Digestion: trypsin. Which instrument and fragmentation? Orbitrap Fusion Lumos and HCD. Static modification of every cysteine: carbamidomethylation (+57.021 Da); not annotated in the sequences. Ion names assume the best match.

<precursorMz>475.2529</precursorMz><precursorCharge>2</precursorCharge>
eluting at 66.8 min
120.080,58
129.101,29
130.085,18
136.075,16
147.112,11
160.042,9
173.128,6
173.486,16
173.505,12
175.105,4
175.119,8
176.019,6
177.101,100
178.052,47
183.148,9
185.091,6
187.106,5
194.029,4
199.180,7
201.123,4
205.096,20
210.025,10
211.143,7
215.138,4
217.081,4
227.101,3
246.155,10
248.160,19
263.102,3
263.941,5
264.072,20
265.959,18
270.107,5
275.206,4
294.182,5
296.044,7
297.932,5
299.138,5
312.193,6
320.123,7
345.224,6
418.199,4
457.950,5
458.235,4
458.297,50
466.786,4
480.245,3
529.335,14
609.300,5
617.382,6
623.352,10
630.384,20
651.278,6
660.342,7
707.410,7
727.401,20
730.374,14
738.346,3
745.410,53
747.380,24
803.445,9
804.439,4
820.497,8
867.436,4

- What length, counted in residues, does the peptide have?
  Peptide length = 9 residues.

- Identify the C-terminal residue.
  K (lysine).

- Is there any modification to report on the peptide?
  Modifications to report: none.

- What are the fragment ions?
    147.112 y1 +K
  248.160 y2 +T
  458.297 y4 +PL
  529.335 y5 +A
  630.384 y6 +T
  745.410 y7 +D
  205.096 b2 +GF
  320.123 b3 +D
  129.101 y1-H2O
  130.085 y1-NH3
  727.401 y7-H2O
  177.101 a2
  183.148 int. PL-CO
  211.143 int. PL
  215.138 int. LT
  217.081 int. DT
  263.102 int. FD
  294.182 int. PLT-H2O
  312.193 int. PLT
  120.080 immonium F

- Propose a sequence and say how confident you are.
  GFDTAPLTK, probability 0.99

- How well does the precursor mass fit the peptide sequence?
  The calculated value is m/z 475.2531, and the resulting error is -0.4 ppm.

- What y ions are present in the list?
  y1, y2, y4, y5, y6 and y7.

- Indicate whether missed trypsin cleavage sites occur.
  No, none.